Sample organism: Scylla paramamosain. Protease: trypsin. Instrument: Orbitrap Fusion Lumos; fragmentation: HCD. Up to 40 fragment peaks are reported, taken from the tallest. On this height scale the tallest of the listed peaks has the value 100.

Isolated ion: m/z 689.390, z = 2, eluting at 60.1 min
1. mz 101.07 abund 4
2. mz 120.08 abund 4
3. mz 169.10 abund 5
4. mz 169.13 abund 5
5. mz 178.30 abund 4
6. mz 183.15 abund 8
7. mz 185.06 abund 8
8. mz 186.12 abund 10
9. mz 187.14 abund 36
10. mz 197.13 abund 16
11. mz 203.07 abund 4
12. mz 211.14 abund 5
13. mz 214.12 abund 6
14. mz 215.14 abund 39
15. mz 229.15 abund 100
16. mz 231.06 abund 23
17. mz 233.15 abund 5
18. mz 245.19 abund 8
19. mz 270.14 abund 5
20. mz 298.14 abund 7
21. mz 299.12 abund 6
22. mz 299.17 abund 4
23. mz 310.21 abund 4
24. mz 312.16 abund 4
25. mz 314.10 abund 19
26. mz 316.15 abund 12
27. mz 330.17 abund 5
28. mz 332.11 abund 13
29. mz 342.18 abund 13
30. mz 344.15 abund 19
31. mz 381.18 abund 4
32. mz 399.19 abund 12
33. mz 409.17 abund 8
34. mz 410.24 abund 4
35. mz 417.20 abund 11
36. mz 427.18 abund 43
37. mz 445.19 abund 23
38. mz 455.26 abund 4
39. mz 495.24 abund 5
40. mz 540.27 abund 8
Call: NVQLGQEGLPLPL
Conf.: toss-up
Alternatives: -
Annotation:
101.07 → Q immonium
186.12 → a(2)
211.14 → y(2)-H2O
214.12 → b(2)
229.15 → y(2)
299.17 → internal-QLG
342.18 → b(3)
455.26 → b(4)